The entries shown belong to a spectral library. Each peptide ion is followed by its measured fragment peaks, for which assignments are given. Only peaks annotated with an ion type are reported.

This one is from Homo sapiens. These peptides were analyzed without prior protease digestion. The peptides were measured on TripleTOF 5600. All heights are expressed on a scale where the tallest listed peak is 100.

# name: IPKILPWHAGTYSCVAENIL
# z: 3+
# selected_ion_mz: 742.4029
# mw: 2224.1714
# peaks
339.244; 15 <b3>
421.212; 24 <internal PWH>
452.316; 27 <b4>
565.417; 24 <b5>
784.431; 17 <b14 2+>
869.488; 30 <b16 2+>
985.605; 17 <b8>
991.032; 56 <b18 2+>
1549.828; 24 <b14-H2O>
1666.911; 59 <b15>
1867.013; 100 <b17>
2094.099; 16 <b19>
$$$$
Estimated probability: 99%

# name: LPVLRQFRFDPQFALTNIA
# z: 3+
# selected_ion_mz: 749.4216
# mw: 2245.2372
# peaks
120.081; 23 <imm F>
822.968; 15 <b13 2+>
858.475; 19 <b14 2+>
915.023; 24 <b15 2+>
1010.621; 15 <b8>
1022.571; 25 <b17 2+>
1023.071; 46 <b17 2+ isotope>
1255.667; 16 <b10-NH3>
1272.713; 100 <b10>
1469.831; 18 <a12>
1497.819; 39 <b12>
1616.918; 17 <a13>
1644.900; 17 <b13>
1687.922; 40 <a14>
1715.925; 53 <b14>
1829.013; 67 <b15>
1912.116; 18 <b16-H2O>
1930.073; 66 <b16>
2026.078; 16 <b17-H2O>
2157.196; 19 <b18>
$$$$
Estimated probability: 99%